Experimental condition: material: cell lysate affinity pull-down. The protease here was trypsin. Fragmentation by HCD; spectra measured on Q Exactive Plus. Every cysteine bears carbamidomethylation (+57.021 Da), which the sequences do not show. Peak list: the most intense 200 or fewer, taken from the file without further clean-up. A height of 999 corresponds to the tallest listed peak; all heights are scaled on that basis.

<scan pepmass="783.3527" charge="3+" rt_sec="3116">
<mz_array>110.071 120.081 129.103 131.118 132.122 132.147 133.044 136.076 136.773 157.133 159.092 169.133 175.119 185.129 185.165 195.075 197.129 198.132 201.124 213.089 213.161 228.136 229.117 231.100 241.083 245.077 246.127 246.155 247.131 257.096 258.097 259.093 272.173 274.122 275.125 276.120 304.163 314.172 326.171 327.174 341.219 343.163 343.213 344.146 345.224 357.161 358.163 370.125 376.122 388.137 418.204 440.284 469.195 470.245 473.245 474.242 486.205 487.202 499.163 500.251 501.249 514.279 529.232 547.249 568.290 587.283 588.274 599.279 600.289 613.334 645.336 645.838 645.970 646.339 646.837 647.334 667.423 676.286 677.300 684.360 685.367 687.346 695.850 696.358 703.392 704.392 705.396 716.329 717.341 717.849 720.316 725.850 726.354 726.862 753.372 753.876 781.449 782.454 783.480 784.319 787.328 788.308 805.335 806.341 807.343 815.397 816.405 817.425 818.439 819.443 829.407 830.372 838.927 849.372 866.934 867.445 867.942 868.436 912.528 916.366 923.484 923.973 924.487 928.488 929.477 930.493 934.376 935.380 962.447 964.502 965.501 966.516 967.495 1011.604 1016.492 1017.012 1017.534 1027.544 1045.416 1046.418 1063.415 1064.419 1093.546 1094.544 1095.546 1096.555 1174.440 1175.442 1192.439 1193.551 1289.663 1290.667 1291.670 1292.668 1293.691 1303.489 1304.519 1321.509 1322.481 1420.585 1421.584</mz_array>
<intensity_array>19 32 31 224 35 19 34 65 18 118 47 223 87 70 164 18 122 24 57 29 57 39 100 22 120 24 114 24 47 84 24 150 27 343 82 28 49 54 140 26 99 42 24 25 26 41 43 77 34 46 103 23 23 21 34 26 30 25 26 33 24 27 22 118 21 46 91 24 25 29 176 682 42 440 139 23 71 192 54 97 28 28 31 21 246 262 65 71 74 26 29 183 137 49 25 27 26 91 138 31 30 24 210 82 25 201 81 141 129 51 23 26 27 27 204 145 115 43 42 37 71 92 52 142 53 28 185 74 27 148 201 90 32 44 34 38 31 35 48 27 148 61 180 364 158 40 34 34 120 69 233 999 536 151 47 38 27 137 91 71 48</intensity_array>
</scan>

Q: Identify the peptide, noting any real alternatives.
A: VIQVDEMIVEEEEEEENER
P(correct): 99%

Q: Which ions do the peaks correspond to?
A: 175.12 y1; 185.17 a2; 213.16 b2; 274.12 y4^2+; 304.16 y2; 341.22 b3; 343.16 QVD internal; 344.15 VDE internal; 358.16 VEE internal; 370.13 EEE-H2O internal; 388.14 EEE internal; 418.20 y3; 440.28 b4; 473.25 EMIV internal; 487.20 VEEE internal; 529.23 y4-H2O; 547.25 y4; 676.29 y5; 684.36 b6; 685.37 b6 13C; 787.33 y6-H2O; 788.31 y6-NH3; 805.34 y6; 806.34 y6 13C; 807.34 y6 13C2; 815.40 b7; 816.41 b7 13C; 916.37 y7-H2O; 928.49 b8; 934.38 y7; 935.38 y7 13C; 1027.54 b9; 1045.42 y8-H2O; 1046.42 y8-H2O 13C; 1063.42 y8; 1064.42 y8 13C; 1174.44 y9-H2O; 1175.44 y9-NH3; 1303.49 y10-H2O; 1321.51 y10; 1420.59 y11; 1421.58 y11 13C

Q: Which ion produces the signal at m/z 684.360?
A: m/z 684.360: b6, the first 6 residues (VIQVDE), charge 1+.

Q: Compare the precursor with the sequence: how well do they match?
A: The calculated value is m/z 783.3530, and the resulting error is -0.4 ppm.

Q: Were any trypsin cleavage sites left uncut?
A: No missed sites.

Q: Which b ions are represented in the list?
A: b2, b3, b4, b6, b7, b8 and b9.